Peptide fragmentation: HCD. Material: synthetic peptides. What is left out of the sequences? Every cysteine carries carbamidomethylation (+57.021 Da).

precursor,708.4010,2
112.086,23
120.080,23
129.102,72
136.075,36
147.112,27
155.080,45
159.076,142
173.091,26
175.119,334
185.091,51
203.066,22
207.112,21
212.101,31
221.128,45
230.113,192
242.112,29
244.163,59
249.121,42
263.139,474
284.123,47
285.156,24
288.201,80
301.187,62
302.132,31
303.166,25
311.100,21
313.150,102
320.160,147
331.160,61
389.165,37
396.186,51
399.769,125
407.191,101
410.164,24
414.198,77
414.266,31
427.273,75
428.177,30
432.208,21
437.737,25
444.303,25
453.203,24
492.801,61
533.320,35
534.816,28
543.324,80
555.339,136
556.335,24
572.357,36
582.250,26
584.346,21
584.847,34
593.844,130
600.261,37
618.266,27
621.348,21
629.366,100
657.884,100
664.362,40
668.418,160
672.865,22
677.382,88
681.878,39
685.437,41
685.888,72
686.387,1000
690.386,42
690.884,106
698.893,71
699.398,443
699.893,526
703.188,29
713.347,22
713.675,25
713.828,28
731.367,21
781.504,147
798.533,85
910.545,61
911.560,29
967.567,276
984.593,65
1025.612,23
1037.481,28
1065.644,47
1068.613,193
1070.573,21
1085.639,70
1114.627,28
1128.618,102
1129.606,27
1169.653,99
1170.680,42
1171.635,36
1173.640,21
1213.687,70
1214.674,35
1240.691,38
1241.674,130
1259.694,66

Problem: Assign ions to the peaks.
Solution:
175.119	y1
288.201	y2
444.303	y3
572.357	y4
685.437	y5
798.533	y6
399.769	y6 2+
984.593	y8
492.801	y8 2+
1085.639	y9
543.324	y9 2+
593.844	y10 2+
629.366	y11 2+
657.884	y12 2+
159.076	b2
230.113	b3
331.160	b4
432.208	b5
618.266	b7
731.367	b8
1241.674	b12
621.348	b12 2+
427.273	y3-NH3
555.339	y4-NH3
668.418	y5-NH3
781.504	y6-NH3
910.545	y7-NH3
967.567	y8-NH3
1068.613	y9-NH3
534.816	y9-NH3 2+
1169.653	y10-NH3
584.847	y10-H2O 2+
1240.691	y11-NH3
212.101	b3-H2O
313.150	b4-H2O
414.198	b5-H2O
600.261	b7-H2O
713.347	b8-H2O
303.166	a4
1213.687	a12
699.398	parent-H2O 2+
699.893	parent-NH3 2+
155.080	internal-AT-H2O
173.091	internal-AT
389.165	internal-TTGE
112.086	imm. R-NH3

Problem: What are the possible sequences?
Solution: TGATTGELLQRLR
Est. probability: 99%
Probable second peptide in the scan: TFTPGRELVLGPK (2+), giving y1 147.112, y2 244.163, b2 249.121, y3 301.187, y8 911.560, y10 1065.644, b10 1114.627